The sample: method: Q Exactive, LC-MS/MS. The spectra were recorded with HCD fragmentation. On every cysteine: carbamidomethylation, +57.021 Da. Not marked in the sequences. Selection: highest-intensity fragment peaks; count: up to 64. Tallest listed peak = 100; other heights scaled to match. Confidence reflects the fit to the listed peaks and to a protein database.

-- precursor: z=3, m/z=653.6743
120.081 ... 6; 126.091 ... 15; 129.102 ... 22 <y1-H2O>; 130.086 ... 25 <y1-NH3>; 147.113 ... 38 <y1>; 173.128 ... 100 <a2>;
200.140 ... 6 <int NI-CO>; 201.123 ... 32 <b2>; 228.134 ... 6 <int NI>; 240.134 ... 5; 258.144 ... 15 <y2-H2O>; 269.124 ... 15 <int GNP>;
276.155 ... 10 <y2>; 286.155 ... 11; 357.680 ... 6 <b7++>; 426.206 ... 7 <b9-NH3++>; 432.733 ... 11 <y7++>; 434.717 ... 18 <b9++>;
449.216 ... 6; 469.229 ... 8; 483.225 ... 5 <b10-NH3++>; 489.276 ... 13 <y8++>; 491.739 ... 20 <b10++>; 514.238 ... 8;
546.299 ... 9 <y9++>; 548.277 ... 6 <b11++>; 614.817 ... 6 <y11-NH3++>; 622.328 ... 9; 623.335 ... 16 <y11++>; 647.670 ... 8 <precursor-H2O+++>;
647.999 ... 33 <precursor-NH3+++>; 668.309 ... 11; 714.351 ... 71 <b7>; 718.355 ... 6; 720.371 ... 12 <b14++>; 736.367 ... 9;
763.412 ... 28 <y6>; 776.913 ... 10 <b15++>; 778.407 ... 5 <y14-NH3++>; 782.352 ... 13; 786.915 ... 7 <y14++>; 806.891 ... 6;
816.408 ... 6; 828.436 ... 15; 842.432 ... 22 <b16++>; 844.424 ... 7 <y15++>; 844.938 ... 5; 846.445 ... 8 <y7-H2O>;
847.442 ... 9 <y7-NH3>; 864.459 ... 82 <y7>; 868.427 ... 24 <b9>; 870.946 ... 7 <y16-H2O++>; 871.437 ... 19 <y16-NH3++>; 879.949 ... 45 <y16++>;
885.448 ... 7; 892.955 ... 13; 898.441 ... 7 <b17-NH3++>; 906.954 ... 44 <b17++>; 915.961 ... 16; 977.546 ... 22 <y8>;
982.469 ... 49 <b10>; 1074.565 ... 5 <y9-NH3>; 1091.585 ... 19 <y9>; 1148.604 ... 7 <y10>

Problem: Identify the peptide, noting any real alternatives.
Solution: SLADRGNPGNITSRLMEK [secure, 99%]

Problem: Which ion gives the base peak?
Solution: The peak at m/z 173.128 is the ion a2, which here means the first 2 residues (SL), charge 1+, minus CO.

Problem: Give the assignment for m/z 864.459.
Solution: Identity of m/z 864.459: y7 - the last 7 residues (TSRLMEK), charge 1+.

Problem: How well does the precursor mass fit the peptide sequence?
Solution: Since the calculated m/z is 653.6741, the error works out to +0.4 ppm.

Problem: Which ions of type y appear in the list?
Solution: y1, y2, y6, y7, y8, y9, y10, y11, y14, y15 and y16.